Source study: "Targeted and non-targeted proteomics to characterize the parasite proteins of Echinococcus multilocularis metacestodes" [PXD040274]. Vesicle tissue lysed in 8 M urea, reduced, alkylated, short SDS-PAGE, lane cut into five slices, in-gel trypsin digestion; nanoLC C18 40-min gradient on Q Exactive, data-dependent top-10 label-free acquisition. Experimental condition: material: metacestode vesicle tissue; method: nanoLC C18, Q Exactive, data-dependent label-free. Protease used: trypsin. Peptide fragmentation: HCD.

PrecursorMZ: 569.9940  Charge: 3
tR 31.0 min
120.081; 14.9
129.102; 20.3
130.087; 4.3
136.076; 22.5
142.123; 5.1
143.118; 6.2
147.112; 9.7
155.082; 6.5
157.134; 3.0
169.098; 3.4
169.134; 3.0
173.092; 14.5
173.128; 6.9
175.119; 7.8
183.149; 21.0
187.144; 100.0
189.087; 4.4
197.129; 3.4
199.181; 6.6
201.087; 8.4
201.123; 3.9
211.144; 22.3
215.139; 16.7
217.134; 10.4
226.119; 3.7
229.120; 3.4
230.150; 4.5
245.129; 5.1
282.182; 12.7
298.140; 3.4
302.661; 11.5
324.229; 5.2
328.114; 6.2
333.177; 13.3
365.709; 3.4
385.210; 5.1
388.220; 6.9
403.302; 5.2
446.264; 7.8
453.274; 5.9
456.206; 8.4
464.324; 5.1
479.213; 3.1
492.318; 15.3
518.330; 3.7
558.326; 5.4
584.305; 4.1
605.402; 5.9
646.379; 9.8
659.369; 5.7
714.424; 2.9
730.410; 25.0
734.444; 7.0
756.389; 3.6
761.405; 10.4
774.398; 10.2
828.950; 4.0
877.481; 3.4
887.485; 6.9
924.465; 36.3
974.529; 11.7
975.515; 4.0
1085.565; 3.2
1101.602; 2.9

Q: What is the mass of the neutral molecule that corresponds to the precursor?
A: The expression (m/z − 1.00728) × 3 evaluates to 1706.960 Da.

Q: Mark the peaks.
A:
- 147.112: y1 +K
- 403.302: y3 +KK
- 518.330: y4 +D
- 730.410: y6 +PD
- 365.709: y6^2
- 877.481: y7 +F
- 974.529: y8 +P
- 211.144: b2 +PL
- 282.182: b3 +A
- 492.318: b5 +PL
- 605.402: b6 +I
- 734.444: b7 +E
- 129.102: y1-H2O
- 130.087: y1-NH3
- 1085.565: y9-H2O
- 183.149: a2
- 464.324: a5
- 324.229: int PLI
- 328.114: int PDD
- 453.274: int PLIE
- 456.206: int PDDK
- 584.305: int PDDKK
- 120.081: immonium F

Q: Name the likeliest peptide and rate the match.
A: PLAPLIEPFPDDKKK 99%

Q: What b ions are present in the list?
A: b2, b3, b5, b6 and b7.

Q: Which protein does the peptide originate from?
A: Ribosomal protein S6 kinase (A0A068Y6W8), residues 2 to 16.

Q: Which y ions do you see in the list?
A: y1, y3, y4, y6, y7 and y8.

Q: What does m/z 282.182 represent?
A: The ion b3 accounts for m/z 282.182: the first 3 residues (PLA), charge 1+.